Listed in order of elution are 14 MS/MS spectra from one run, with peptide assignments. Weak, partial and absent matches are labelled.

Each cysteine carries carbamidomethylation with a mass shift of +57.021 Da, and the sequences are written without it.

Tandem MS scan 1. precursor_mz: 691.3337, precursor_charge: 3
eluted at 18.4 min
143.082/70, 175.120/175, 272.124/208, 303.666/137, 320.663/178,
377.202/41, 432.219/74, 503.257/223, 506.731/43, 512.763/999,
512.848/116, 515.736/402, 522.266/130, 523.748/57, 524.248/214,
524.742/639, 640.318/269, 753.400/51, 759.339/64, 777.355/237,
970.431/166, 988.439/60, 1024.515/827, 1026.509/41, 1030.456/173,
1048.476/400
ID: AMHRELQSALDDVESGSAR
Confidence in the match: 0.50
Peak labels:
143.082/70 (?), 175.120/175 (y1), 272.124/208 (?), 303.666/137 (?), 320.663/178 (?),
377.202/41 (?), 432.219/74 (?), 503.257/223 (?), 506.731/43 (?), 512.763/999 (b9^2),
512.848/116 (?), 515.736/402 (y10-H2O^2), 522.266/130 (?), 523.748/57 (?), 524.248/214 (?),
524.742/639 (y10^2), 640.318/269 (?), 753.400/51 (?), 759.339/64 (?), 777.355/237 (?),
970.431/166 (?), 988.439/60 (?), 1024.515/827 (b9), 1026.509/41 (?), 1030.456/173 (?),
1048.476/400 (y10)

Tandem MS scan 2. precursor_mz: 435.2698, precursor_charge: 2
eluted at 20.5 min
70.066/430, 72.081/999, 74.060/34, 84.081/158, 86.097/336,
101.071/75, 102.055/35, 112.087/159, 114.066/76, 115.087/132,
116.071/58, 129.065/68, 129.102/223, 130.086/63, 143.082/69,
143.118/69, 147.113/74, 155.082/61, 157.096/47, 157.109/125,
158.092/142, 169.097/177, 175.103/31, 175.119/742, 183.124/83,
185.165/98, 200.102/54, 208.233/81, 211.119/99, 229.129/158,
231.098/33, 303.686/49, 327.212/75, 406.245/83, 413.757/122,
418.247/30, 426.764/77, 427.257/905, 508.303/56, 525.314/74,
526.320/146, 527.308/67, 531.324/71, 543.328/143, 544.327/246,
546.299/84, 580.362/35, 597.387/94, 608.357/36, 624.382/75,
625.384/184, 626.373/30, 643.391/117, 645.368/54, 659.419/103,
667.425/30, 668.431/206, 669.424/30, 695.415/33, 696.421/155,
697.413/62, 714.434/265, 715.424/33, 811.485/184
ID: RAVSIPAR
Confidence in the match: 0.70
Peak labels:
70.066/430 (imm P), 72.081/999 (imm V), 74.060/34 (?), 84.081/158 (?), 86.097/336 (imm L/I),
101.071/75 (?), 102.055/35 (?), 112.087/159 (imm R-NH3), 114.066/76 (?), 115.087/132 (?),
116.071/58 (?), 129.065/68 (?), 129.102/223 (?), 130.086/63 (?), 143.082/69 (?),
143.118/69 (?), 147.113/74 (?), 155.082/61 (?), 157.096/47 (?), 157.109/125 (y1-H2O),
158.092/142 (y1-NH3), 169.097/177 (?), 175.103/31 (?), 175.119/742 (y1), 183.124/83 (?),
185.165/98 (?), 200.102/54 (?), 208.233/81 (?), 211.119/99 (b2-NH3), 229.129/158 (y2-NH3),
231.098/33 (?), 303.686/49 (b6-H2O^2), 327.212/75 (b3), 406.245/83 (?), 413.757/122 (?),
418.247/30 (?), 426.764/77 (prec-NH3^2), 427.257/905 (?), 508.303/56 (?), 525.314/74 (y5-H2O),
526.320/146 (?), 527.308/67 (?), 531.324/71 (?), 543.328/143 (y5), 544.327/246 (?),
546.299/84 (?), 580.362/35 (?), 597.387/94 (?), 608.357/36 (?), 624.382/75 (b6),
625.384/184 (?), 626.373/30 (?), 643.391/117 (?), 645.368/54 (?), 659.419/103 (?),
667.425/30 (a7), 668.431/206 (?), 669.424/30 (?), 695.415/33 (b7), 696.421/155 (?),
697.413/62 (?), 714.434/265 (?), 715.424/33 (?), 811.485/184 (?)

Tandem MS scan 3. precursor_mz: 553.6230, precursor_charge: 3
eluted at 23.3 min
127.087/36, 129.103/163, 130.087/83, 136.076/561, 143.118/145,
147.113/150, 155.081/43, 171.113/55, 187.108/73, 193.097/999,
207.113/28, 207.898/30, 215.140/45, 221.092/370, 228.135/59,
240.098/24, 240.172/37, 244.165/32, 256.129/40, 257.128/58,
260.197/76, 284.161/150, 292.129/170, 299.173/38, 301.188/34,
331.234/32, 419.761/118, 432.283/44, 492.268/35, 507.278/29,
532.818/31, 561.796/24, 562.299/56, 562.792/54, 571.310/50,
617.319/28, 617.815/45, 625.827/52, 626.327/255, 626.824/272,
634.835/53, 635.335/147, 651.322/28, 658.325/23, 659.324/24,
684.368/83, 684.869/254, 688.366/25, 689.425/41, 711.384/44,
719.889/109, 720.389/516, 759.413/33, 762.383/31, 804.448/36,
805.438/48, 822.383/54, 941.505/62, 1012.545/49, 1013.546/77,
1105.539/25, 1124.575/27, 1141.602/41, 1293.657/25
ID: GYAVQQAHDKETALK
Confidence in the match: 0.99
Mass error: +2.9 ppm
Peak labels:
127.087/36 (?), 129.103/163 (y1-H2O), 130.087/83 (y1-NH3), 136.076/561 (imm Y), 143.118/145 (internal-AV-CO),
147.113/150 (y1), 155.081/43 (?), 171.113/55 (internal-AV), 187.108/73 (?), 193.097/999 (a2),
207.113/28 (?), 207.898/30 (?), 215.140/45 (?), 221.092/370 (b2), 228.135/59 (internal-VQ),
240.098/24 (?), 240.172/37 (?), 244.165/32 (?), 256.129/40 (?), 257.128/58 (?),
260.197/76 (y2), 284.161/150 (?), 292.129/170 (b3), 299.173/38 (internal-AVQ), 301.188/34 (?),
331.234/32 (y3), 419.761/118 (?), 432.283/44 (y4), 492.268/35 (?), 507.278/29 (?),
532.818/31 (?), 561.796/24 (y10-H2O^2), 562.299/56 (?), 562.792/54 (?), 571.310/50 (?),
617.319/28 (?), 617.815/45 (?), 625.827/52 (y11-H2O^2), 626.327/255 (y11-NH3^2), 626.824/272 (y11-NH3^2+i),
634.835/53 (y11^2), 635.335/147 (?), 651.322/28 (?), 658.325/23 (?), 659.324/24 (?),
684.368/83 (y12^2), 684.869/254 (?), 688.366/25 (?), 689.425/41 (y6), 711.384/44 (?),
719.889/109 (y13^2), 720.389/516 (?), 759.413/33 (?), 762.383/31 (?), 804.448/36 (y7),
805.438/48 (?), 822.383/54 (?), 941.505/62 (y8), 1012.545/49 (y9), 1013.546/77 (?),
1105.539/25 (?), 1124.575/27 (?), 1141.602/41 (?), 1293.657/25 (?)

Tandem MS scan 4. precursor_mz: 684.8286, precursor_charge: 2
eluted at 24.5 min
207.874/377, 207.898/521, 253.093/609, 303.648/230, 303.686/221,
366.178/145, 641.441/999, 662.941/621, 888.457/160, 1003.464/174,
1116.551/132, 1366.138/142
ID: DHLDTGSVASPNR
Confidence in the match: 0.90
Mass error: -0.2 ppm
Peak labels:
207.874/377 (?), 207.898/521 (?), 253.093/609 (b2), 303.648/230 (?), 303.686/221 (?),
366.178/145 (b3), 641.441/999 (?), 662.941/621 (?), 888.457/160 (y9), 1003.464/174 (y10),
1116.551/132 (y11), 1366.138/142 (?)

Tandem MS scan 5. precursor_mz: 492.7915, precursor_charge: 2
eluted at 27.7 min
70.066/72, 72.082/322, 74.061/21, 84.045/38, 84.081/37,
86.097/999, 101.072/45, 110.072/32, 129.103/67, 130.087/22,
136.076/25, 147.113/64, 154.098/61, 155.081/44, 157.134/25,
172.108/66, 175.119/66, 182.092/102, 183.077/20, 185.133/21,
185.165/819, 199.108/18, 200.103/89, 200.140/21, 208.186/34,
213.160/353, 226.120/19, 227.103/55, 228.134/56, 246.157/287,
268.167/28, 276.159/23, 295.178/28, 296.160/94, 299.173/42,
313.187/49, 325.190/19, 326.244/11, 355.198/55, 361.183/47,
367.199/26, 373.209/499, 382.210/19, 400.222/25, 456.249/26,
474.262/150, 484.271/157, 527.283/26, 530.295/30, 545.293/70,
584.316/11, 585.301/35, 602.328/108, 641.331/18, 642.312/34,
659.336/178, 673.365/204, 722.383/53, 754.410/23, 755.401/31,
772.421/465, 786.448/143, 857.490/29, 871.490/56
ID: IVLNATPEK
Confidence in the match: 0.50
Other contenders: LVLNATPEK (prob. 0.50)
The sequence fits with Ile and with Leu.
Peak labels for the leading candidate:
70.066/72 (imm P), 72.082/322 (imm V), 74.061/21 (imm T), 84.045/38 (imm E-H2O), 84.081/37 (imm K-NH3),
86.097/999 (imm L/I), 101.072/45 (?), 110.072/32 (?), 129.103/67 (y1-H2O), 130.087/22 (y1-NH3),
136.076/25 (?), 147.113/64 (y1), 154.098/61 (?), 155.081/44 (?), 157.134/25 (?),
172.108/66 (?), 175.119/66 (?), 182.092/102 (?), 183.077/20 (?), 185.133/21 (?),
185.165/819 (a2), 199.108/18 (internal-TP), 200.103/89 (?), 200.140/21 (internal-LN-CO), 208.186/34 (?),
213.160/353 (b2), 226.120/19 (?), 227.103/55 (internal-PE), 228.134/56 (internal-LN), 246.157/287 (?),
268.167/28 (?), 276.159/23 (y2), 295.178/28 (?), 296.160/94 (?), 299.173/42 (internal-LNA),
313.187/49 (?), 325.190/19 (?), 326.244/11 (b3), 355.198/55 (y3-H2O), 361.183/47 (?),
367.199/26 (?), 373.209/499 (y3), 382.210/19 (?), 400.222/25 (internal-LNAT), 456.249/26 (y4-H2O),
474.262/150 (?), 484.271/157 (?), 527.283/26 (y5-H2O), 530.295/30 (?), 545.293/70 (y5),
584.316/11 (?), 585.301/35 (?), 602.328/108 (?), 641.331/18 (y6-H2O), 642.312/34 (y6-NH3),
659.336/178 (y6), 673.365/204 (?), 722.383/53 (?), 754.410/23 (y7-H2O), 755.401/31 (y7-NH3),
772.421/465 (y7), 786.448/143 (?), 857.490/29 (?), 871.490/56 (y8)

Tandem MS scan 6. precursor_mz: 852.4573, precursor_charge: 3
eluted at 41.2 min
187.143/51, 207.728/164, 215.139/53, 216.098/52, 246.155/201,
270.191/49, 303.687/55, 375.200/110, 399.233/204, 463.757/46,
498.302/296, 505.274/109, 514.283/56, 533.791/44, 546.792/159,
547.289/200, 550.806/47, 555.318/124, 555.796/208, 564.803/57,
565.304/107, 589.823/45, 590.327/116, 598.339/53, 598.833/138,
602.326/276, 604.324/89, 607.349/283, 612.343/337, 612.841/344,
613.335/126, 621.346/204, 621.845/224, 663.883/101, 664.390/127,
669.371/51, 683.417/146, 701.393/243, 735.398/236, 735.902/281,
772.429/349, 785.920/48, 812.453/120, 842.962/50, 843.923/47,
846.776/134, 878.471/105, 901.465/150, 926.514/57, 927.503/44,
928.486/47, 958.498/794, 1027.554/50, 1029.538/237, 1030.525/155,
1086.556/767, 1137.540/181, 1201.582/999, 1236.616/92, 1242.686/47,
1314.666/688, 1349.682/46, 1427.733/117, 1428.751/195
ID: RIEVGKENTTIIDGAGEAVNIEAR
Confidence in the match: 0.99
Mass error: +5.9 ppm
Peak labels:
187.143/51 (internal-TI-CO), 207.728/164 (?), 215.139/53 (internal-TI), 216.098/52 (internal-NT), 246.155/201 (y2),
270.191/49 (b2), 303.687/55 (?), 375.200/110 (y3), 399.233/204 (b3), 463.757/46 (b8^2),
498.302/296 (b4), 505.274/109 (b9-H2O^2), 514.283/56 (b9^2), 533.791/44 (?), 546.792/159 (?),
547.289/200 (?), 550.806/47 (?), 555.318/124 (b5), 555.796/208 (b10-H2O^2), 564.803/57 (b10^2),
565.304/107 (?), 589.823/45 (?), 590.327/116 (?), 598.339/53 (?), 598.833/138 (?),
602.326/276 (y5), 604.324/89 (?), 607.349/283 (?), 612.343/337 (b11-H2O^2), 612.841/344 (b11-NH3^2),
613.335/126 (?), 621.346/204 (b11^2), 621.845/224 (b11^2+i), 663.883/101 (?), 664.390/127 (?),
669.371/51 (b12-NH3^2), 683.417/146 (b6), 701.393/243 (y6), 735.398/236 (b13^2), 735.902/281 (b13^2+i),
772.429/349 (y7), 785.920/48 (?), 812.453/120 (b7), 842.962/50 (?), 843.923/47 (?),
846.776/134 (prec-NH3^3), 878.471/105 (?), 901.465/150 (y8), 926.514/57 (b8), 927.503/44 (?),
928.486/47 (?), 958.498/794 (y9), 1027.554/50 (b9), 1029.538/237 (y10), 1030.525/155 (?),
1086.556/767 (y11), 1137.540/181 (?), 1201.582/999 (y12), 1236.616/92 (?), 1242.686/47 (?),
1314.666/688 (y13), 1349.682/46 (?), 1427.733/117 (y14), 1428.751/195 (?)

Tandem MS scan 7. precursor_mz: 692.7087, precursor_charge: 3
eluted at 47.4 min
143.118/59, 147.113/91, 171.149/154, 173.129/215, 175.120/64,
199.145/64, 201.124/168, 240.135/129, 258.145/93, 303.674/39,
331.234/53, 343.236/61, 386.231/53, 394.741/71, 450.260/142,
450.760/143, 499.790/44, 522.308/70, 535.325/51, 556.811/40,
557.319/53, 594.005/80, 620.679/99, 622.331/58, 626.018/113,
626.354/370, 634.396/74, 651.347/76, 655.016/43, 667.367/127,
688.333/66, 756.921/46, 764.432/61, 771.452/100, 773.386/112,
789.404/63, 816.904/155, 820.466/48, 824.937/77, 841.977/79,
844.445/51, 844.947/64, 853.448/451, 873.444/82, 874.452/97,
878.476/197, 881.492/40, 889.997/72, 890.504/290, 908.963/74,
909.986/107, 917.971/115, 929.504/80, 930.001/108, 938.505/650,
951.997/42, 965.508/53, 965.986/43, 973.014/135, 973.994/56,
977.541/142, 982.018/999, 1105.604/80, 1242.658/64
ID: ISGLGTVDEIRDRAFDALK
Confidence in the match: 0.99
Mass error: +1.5 ppm | Protein: Adenylate kinase (adk, A0AB73FY15)
Peak labels:
143.118/59 (?), 147.113/91 (y1), 171.149/154 (?), 173.129/215 (a2), 175.120/64 (?),
199.145/64 (?), 201.124/168 (b2), 240.135/129 (b3-H2O), 258.145/93 (b3), 303.674/39 (?),
331.234/53 (y3), 343.236/61 (?), 386.231/53 (?), 394.741/71 (?), 450.260/142 (?),
450.760/143 (?), 499.790/44 (?), 522.308/70 (?), 535.325/51 (?), 556.811/40 (?),
557.319/53 (?), 594.005/80 (?), 620.679/99 (?), 622.331/58 (?), 626.018/113 (?),
626.354/370 (?), 634.396/74 (?), 651.347/76 (?), 655.016/43 (y18^3), 667.367/127 (y11^2),
688.333/66 (?), 756.921/46 (?), 764.432/61 (?), 771.452/100 (?), 773.386/112 (?),
789.404/63 (?), 816.904/155 (?), 820.466/48 (y7), 824.937/77 (y14^2), 841.977/79 (?),
844.445/51 (y15-H2O^2), 844.947/64 (y15-H2O^2+i), 853.448/451 (y15^2), 873.444/82 (b16^2), 874.452/97 (?),
878.476/197 (?), 881.492/40 (?), 889.997/72 (?), 890.504/290 (?), 908.963/74 (b17^2),
909.986/107 (y16^2), 917.971/115 (?), 929.504/80 (y17-H2O^2), 930.001/108 (y17-H2O^2+i), 938.505/650 (y17^2),
951.997/42 (?), 965.508/53 (b18^2), 965.986/43 (?), 973.014/135 (y18-H2O^2), 973.994/56 (?),
977.541/142 (?), 982.018/999 (y18^2), 1105.604/80 (?), 1242.658/64 (?)

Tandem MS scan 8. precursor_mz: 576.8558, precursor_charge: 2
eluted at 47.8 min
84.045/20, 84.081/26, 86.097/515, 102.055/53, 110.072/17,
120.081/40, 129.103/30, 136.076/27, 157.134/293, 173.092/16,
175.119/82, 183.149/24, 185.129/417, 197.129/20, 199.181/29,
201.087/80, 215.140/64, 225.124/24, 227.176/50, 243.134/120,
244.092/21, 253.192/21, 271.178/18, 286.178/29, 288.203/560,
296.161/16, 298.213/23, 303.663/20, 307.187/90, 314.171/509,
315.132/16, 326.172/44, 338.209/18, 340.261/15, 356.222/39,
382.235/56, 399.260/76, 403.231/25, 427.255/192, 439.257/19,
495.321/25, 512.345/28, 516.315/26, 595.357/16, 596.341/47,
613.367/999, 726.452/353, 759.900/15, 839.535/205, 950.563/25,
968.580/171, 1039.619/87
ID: LAELLPLDLR
Confidence in the match: 0.99
Mass error: +4.9 ppm
Peak labels:
84.045/20 (imm E-H2O), 84.081/26 (?), 86.097/515 (imm L/I), 102.055/53 (imm E), 110.072/17 (?),
120.081/40 (?), 129.103/30 (?), 136.076/27 (?), 157.134/293 (a2), 173.092/16 (internal-AE-CO),
175.119/82 (y1), 183.149/24 (?), 185.129/417 (b2), 197.129/20 (?), 199.181/29 (internal-LL-CO),
201.087/80 (internal-AE), 215.140/64 (internal-EL-CO), 225.124/24 (internal-EL-H2O), 227.176/50 (internal-LL), 243.134/120 (internal-EL),
244.092/21 (?), 253.192/21 (?), 271.178/18 (y2-NH3), 286.178/29 (a3), 288.203/560 (y2),
296.161/16 (b3-H2O), 298.213/23 (?), 303.663/20 (?), 307.187/90 (y5^2), 314.171/509 (b3),
315.132/16 (?), 326.172/44 (internal-PLD), 338.209/18 (?), 340.261/15 (?), 356.222/39 (?),
382.235/56 (?), 399.260/76 (a4), 403.231/25 (y3), 427.255/192 (b4), 439.257/19 (internal-LPLD),
495.321/25 (?), 512.345/28 (?), 516.315/26 (y4), 595.357/16 (y5-H2O), 596.341/47 (y5-NH3),
613.367/999 (y5), 726.452/353 (y6), 759.900/15 (?), 839.535/205 (y7), 950.563/25 (y8-H2O),
968.580/171 (y8), 1039.619/87 (y9)

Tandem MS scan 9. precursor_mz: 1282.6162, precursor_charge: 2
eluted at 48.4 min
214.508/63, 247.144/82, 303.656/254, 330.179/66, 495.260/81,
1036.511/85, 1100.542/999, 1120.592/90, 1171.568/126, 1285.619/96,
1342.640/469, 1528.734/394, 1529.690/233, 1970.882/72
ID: VFTFVDGGNVWGNAPGGNSTGANGLR
Confidence in the match: 0.90
Mass error: -1.0 ppm | Protein: Outer membrane protein assembly factor BamA (bamA, A0A102YC46)
Peak labels:
214.508/63 (?), 247.144/82 (b2), 303.656/254 (?), 330.179/66 (b3-H2O), 495.260/81 (b4),
1036.511/85 (b10), 1100.542/999 (y12), 1120.592/90 (?), 1171.568/126 (y13), 1285.619/96 (y14),
1342.640/469 (y15), 1528.734/394 (y16), 1529.690/233 (?), 1970.882/72 (y21)

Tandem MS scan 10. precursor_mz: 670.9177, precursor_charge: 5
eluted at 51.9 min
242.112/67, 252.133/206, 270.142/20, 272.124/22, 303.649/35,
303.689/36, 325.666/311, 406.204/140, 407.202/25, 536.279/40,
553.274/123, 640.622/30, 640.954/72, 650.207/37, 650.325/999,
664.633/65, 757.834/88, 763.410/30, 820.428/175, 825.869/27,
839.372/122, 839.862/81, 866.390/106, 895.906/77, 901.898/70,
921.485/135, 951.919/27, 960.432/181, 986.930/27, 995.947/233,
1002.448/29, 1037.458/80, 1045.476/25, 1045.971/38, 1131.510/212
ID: STAEGETGHAHGHLEYLEAVGDPATGLPFGSSR
Confidence in the match: 0.90
Mass error: -2.3 ppm
Peak labels:
242.112/67 (b3-H2O), 252.133/206 (?), 270.142/20 (?), 272.124/22 (internal-VGD), 303.649/35 (?),
303.689/36 (?), 325.666/311 (y6^2), 406.204/140 (y4), 407.202/25 (?), 536.279/40 (y11-H2O^2),
553.274/123 (y5), 640.622/30 (b18^3), 640.954/72 (?), 650.207/37 (?), 650.325/999 (y6),
664.633/65 (?), 757.834/88 (b15^2), 763.410/30 (y7), 820.428/175 (y8), 825.869/27 (?),
839.372/122 (b16^2), 839.862/81 (?), 866.390/106 (?), 895.906/77 (b17^2), 901.898/70 (?),
921.485/135 (y9), 951.919/27 (?), 960.432/181 (b18^2), 986.930/27 (?), 995.947/233 (b19^2),
1002.448/29 (?), 1037.458/80 (?), 1045.476/25 (b20^2), 1045.971/38 (b20^2+i), 1131.510/212 (b22^2)

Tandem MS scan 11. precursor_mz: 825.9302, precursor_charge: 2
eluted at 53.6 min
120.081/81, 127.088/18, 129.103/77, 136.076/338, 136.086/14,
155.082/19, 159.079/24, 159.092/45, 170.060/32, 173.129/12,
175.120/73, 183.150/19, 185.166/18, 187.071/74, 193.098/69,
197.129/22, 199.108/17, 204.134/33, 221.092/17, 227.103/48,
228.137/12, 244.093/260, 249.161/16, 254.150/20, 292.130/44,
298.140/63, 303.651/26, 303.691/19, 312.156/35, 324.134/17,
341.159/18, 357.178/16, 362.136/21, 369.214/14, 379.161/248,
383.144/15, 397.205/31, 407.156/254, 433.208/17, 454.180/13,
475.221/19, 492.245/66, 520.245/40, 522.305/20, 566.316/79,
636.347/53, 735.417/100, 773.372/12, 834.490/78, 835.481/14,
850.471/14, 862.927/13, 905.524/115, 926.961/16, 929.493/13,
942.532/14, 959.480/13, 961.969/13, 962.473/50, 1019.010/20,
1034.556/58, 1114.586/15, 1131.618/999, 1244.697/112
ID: DAGYLPEAVVNYLAR
Confidence in the match: 0.99
Mass error: +2.7 ppm | Protein: Glutamate--tRNA ligase (gltX, A0AAW3MXM5)
Peak labels:
120.081/81 (?), 127.088/18 (?), 129.103/77 (?), 136.076/338 (imm Y), 136.086/14 (?),
155.082/19 (?), 159.079/24 (a2), 159.092/45 (?), 170.060/32 (?), 173.129/12 (?),
175.120/73 (y1), 183.150/19 (?), 185.166/18 (?), 187.071/74 (b2), 193.098/69 (internal-GY-CO),
197.129/22 (?), 199.108/17 (internal-PE-CO), 204.134/33 (?), 221.092/17 (internal-GY), 227.103/48 (internal-PE),
228.137/12 (?), 244.093/260 (b3), 249.161/16 (?), 254.150/20 (?), 292.130/44 (internal-AGY),
298.140/63 (internal-PEA), 303.651/26 (?), 303.691/19 (?), 312.156/35 (?), 324.134/17 (?),
341.159/18 (?), 357.178/16 (?), 362.136/21 (?), 369.214/14 (?), 379.161/248 (a4),
383.144/15 (?), 397.205/31 (?), 407.156/254 (b4), 433.208/17 (?), 454.180/13 (?),
475.221/19 (?), 492.245/66 (a5), 520.245/40 (b5), 522.305/20 (y4), 566.316/79 (y10^2),
636.347/53 (y5), 735.417/100 (y6), 773.372/12 (?), 834.490/78 (y7), 835.481/14 (?),
850.471/14 (?), 862.927/13 (?), 905.524/115 (y8), 926.961/16 (?), 929.493/13 (?),
942.532/14 (?), 959.480/13 (?), 961.969/13 (?), 962.473/50 (?), 1019.010/20 (?),
1034.556/58 (y9), 1114.586/15 (y10-NH3), 1131.618/999 (y10), 1244.697/112 (y11)

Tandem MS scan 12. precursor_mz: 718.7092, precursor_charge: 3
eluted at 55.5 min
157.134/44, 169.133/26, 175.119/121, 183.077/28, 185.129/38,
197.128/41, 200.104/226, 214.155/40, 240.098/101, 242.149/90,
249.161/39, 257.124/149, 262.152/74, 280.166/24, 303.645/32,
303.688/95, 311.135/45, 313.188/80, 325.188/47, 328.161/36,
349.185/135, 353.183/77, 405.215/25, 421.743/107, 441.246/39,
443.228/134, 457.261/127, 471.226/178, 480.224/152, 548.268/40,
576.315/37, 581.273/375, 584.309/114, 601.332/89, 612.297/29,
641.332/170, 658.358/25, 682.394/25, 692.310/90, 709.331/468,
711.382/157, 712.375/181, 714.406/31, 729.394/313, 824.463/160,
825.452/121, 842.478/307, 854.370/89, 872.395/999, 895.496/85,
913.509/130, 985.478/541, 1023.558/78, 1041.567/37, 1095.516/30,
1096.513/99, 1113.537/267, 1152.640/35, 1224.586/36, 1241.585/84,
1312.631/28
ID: QPVYLGALAQQLYQTMSSR
Confidence in the match: 0.99
Mass error: +5.5 ppm
Peak labels:
157.134/44 (internal-AL-CO), 169.133/26 (internal-PV-CO), 175.119/121 (y1), 183.077/28 (?), 185.129/38 (internal-AL),
197.128/41 (internal-PV), 200.104/226 (internal-AQ), 214.155/40 (internal-QL-CO), 240.098/101 (?), 242.149/90 (internal-QL),
249.161/39 (?), 257.124/149 (internal-QQ), 262.152/74 (y2), 280.166/24 (?), 303.645/32 (?),
303.688/95 (?), 311.135/45 (?), 313.188/80 (internal-LAQ), 325.188/47 (b3), 328.161/36 (internal-AQQ),
349.185/135 (y3), 353.183/77 (?), 405.215/25 (internal-QLY), 421.743/107 (?), 441.246/39 (internal-LAQQ),
443.228/134 (?), 457.261/127 (?), 471.226/178 (b4-NH3), 480.224/152 (y4), 548.268/40 (y9-H2O^2),
576.315/37 (?), 581.273/375 (y5), 584.309/114 (b5-NH3), 601.332/89 (b5), 612.297/29 (y10-H2O^2),
641.332/170 (b6-NH3), 658.358/25 (b6), 682.394/25 (?), 692.310/90 (y6-NH3), 709.331/468 (y6),
711.382/157 (b7-H2O), 712.375/181 (?), 714.406/31 (?), 729.394/313 (b7), 824.463/160 (b8-H2O),
825.452/121 (b8-NH3), 842.478/307 (b8), 854.370/89 (?), 872.395/999 (y7), 895.496/85 (b9-H2O),
913.509/130 (b9), 985.478/541 (y8), 1023.558/78 (b10-H2O), 1041.567/37 (b10), 1095.516/30 (?),
1096.513/99 (y9-NH3), 1113.537/267 (y9), 1152.640/35 (?), 1224.586/36 (?), 1241.585/84 (y10),
1312.631/28 (y11)

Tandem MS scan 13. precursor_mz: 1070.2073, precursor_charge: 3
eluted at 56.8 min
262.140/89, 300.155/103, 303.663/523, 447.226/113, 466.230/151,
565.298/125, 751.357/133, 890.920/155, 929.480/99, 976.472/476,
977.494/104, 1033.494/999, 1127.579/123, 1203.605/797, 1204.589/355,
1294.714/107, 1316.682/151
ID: FGELLGKPNGGGDAGFFDLLGLGPQGEVGFDK
Confidence in the match: 0.90
Mass error: +3.9 ppm
Peak labels:
262.140/89 (y2), 300.155/103 (internal-GEL), 303.663/523 (?), 447.226/113 (b4), 466.230/151 (y4),
565.298/125 (y5), 751.357/133 (y7), 890.920/155 (?), 929.480/99 (?), 976.472/476 (y9),
977.494/104 (?), 1033.494/999 (y10), 1127.579/123 (b12), 1203.605/797 (y12), 1204.589/355 (?),
1294.714/107 (?), 1316.682/151 (y13)

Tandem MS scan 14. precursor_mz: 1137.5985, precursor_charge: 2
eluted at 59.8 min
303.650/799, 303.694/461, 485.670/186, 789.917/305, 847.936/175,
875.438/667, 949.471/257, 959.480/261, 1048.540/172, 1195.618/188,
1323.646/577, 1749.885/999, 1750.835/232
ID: LGVSPAPTDLGAFVEEVAQFAR
Confidence in the match: 0.90
Mass error: +5.8 ppm
Peak labels:
303.650/799 (?), 303.694/461 (?), 485.670/186 (?), 789.917/305 (?), 847.936/175 (?),
875.438/667 (y16^2), 949.471/257 (y8), 959.480/261 (y18^2), 1048.540/172 (y9), 1195.618/188 (y10),
1323.646/577 (y12), 1749.885/999 (y16), 1750.835/232 (?)

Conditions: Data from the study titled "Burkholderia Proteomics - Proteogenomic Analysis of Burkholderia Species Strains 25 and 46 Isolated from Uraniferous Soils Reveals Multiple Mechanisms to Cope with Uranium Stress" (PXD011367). Sample organism: Burkholderia sp. H5.7(2011). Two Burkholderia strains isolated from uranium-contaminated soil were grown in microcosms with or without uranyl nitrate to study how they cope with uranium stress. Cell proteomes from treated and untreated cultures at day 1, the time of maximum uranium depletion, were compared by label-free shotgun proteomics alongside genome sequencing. The sample: strain: SRS-46; genome: SAMN08567954; material: cells; treatment: uranyl nitrate; dose: 1000 µM uranium; time: 1 day; medium: 4 M medium with 0.04% yeast extract. The proteins underwent trypsin digestion. Acquisition was done on Q Exactive.